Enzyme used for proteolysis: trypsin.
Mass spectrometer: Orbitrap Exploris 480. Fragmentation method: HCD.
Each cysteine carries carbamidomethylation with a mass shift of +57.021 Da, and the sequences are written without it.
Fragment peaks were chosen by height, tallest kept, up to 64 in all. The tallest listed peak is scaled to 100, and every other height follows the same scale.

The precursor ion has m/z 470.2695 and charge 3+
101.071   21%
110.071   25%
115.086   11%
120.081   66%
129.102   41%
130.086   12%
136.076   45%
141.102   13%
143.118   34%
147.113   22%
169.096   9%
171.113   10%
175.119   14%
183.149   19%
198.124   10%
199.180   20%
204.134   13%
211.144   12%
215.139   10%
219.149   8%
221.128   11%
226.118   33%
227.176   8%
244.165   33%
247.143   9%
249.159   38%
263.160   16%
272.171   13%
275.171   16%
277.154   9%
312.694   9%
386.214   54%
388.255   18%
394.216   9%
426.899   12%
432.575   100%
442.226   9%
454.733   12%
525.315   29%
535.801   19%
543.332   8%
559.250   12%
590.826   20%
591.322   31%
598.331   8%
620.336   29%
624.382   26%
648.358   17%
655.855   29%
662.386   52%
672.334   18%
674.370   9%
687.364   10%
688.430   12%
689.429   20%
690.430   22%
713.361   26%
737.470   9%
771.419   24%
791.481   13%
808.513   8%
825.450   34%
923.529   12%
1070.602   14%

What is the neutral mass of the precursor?
Neutral mass = 3 × (m/z − 1.00728) = 1407.787 Da.

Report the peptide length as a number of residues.
13 amino acid residues.

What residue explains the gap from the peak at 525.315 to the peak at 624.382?
The two peaks differ by 99.067; this matches valine (V), residue mass 99.068.

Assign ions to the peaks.
147.11 -> y1 +K, 204.13 -> y2 +G, 275.17 -> y3 +A, 388.26 -> y4 +L, 525.32 -> y5 +H, 263.16 -> y5^2+, 624.38 -> y6 +V, 312.69 -> y6^2+, 737.47 -> y7 +I, 923.53 -> y9 +DA, 1070.60 -> y10 +F, 535.80 -> y10^2+, 648.36 -> y12^2+ +PQ, 432.58 -> y12^3+, 211.14 -> b2 +LP, 672.33 -> b6, 129.10 -> y1-H2O, 130.09 -> y1-NH3, 791.48 -> y8-NH3, 590.83 -> y11-H2O^2+, 591.32 -> y11-NH3^2+, 183.15 -> a2, 559.25 -> int PQFDA, 101.07 -> imm. Q, 110.07 -> imm. H, 120.08 -> imm. F

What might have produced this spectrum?
LPQFDAIVHLAGK
Confidence: 0.99
Alternatives: -